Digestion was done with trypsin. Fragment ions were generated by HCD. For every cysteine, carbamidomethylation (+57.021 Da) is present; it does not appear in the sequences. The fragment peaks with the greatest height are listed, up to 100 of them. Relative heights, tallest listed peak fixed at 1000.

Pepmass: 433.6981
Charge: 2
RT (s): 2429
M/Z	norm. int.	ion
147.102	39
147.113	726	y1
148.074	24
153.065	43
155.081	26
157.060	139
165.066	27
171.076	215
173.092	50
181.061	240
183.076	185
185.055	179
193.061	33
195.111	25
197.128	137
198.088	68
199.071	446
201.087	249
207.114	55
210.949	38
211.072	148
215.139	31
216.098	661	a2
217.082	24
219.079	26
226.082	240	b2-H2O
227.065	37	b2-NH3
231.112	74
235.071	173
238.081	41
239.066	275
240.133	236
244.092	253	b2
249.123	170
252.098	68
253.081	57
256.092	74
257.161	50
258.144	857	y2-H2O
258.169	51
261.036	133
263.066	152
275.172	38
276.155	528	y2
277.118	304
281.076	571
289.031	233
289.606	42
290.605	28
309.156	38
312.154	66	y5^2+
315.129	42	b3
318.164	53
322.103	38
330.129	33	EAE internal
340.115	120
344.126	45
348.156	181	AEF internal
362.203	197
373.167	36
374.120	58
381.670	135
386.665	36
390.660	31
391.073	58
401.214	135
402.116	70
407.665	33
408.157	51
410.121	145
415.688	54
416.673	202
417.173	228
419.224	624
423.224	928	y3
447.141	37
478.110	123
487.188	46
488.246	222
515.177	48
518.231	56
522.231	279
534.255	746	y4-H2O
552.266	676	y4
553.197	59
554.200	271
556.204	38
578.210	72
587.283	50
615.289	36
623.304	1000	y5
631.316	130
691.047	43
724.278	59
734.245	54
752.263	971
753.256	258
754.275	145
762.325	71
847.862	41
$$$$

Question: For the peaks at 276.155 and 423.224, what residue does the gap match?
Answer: Subtraction gives 147.069, which matches the residue mass of phenylalanine (F) (147.068).

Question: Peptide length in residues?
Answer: It contains 7 residues.

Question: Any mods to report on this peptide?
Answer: No.

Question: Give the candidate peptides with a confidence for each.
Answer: NEAEFEK
P(correct): 99%
Lower-ranked matches: nothing close

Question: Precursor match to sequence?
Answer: The calculated value is m/z 433.6982, and the resulting error is -0.1 ppm.

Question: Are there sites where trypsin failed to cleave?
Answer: None were missed.

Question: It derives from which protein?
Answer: DUF4375 domain-containing protein (B9G79_10655, A0A1Z3N945, Bdellovibrio bacteriovorus), residues 91 to 97 (other genes whose proteins hold it: 2).

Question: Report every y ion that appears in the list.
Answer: y1, y2, y3, y4 and y5.